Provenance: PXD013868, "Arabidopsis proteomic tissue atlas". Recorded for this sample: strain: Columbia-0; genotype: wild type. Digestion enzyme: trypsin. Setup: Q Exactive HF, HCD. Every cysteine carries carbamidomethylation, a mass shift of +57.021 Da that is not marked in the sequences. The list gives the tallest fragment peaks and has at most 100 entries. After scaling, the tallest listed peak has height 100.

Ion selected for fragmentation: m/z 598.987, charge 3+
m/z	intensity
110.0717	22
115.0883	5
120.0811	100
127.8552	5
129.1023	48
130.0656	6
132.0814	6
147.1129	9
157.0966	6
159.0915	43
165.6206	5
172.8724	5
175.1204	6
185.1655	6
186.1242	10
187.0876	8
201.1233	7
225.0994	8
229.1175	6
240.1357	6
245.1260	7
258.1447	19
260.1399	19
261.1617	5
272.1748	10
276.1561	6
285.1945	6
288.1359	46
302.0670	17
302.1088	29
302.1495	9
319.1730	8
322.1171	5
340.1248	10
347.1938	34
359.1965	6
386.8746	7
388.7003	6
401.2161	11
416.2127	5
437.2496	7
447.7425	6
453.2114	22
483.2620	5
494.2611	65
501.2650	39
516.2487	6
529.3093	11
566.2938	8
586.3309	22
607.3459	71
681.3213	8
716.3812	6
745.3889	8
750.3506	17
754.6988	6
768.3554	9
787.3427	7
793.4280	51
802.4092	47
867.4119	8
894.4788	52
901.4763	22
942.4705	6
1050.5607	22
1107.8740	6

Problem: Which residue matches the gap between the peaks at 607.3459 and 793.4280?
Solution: That is a gap of 186.0821, so it matches tryptophan (W) (residue mass 186.0793).

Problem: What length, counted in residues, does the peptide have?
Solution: Residues: 16.

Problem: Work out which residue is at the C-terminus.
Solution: It is lysine (K).

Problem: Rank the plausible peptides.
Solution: GKVTDPFGVTWIFAEK 99%

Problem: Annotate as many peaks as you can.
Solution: [(147.1129, "y1"), (276.1561, "y2"), (347.1938, "y3"), (494.2611, "y4"), (607.3459, "y5"), (793.4280, "y6"), (894.4788, "y7"), (447.7425, "y7(2+)"), (1050.5607, "y9"), (186.1242, "b2"), (285.1945, "b3"), (501.2650, "b5"), (745.3889, "b7"), (802.4092, "b8"), (901.4763, "b9"), (129.1023, "y1-H2O"), (258.1447, "y2-H2O"), (130.0656, "y2-NH3(2+)"), (388.7003, "y6-NH3(2+)"), (483.2620, "b5-H2O"), (716.3812, "b13-NH3(2+)"), (157.0966, "internal GV"), (201.1233, "internal VT"), (260.1399, "internal TW-CO"), (261.1617, "internal IF"), (288.1359, "internal TW"), (302.1495, "internal PFG"), (401.2161, "internal TWI"), (120.0811, "imm(F)"), (159.0915, "imm(W)")]